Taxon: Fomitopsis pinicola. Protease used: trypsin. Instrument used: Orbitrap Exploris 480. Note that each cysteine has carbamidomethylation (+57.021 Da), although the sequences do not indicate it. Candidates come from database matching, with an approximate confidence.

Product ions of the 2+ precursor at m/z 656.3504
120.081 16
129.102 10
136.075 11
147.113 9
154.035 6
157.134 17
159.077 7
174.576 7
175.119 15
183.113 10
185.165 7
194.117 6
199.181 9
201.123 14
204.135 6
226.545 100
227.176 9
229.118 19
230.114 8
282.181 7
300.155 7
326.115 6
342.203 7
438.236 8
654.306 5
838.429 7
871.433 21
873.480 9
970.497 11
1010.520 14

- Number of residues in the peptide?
  12 residues long.

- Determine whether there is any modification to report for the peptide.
  Nope.

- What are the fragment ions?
  - y8+, 871.433
- b2+, 229.118
- imm. F, 120.081
- a2+, 201.123
- imm. Y, 136.075
- y9+, 970.497
- y1-H2O+, 129.102
- y1+, 147.113
- y4+, 438.236
- b3+, 342.203
- y2+, 204.135

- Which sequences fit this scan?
  LDLVSAFQAYGK
Reliability: 99%
Competing matches: none found

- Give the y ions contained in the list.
  y1, y2, y4, y8 and y9.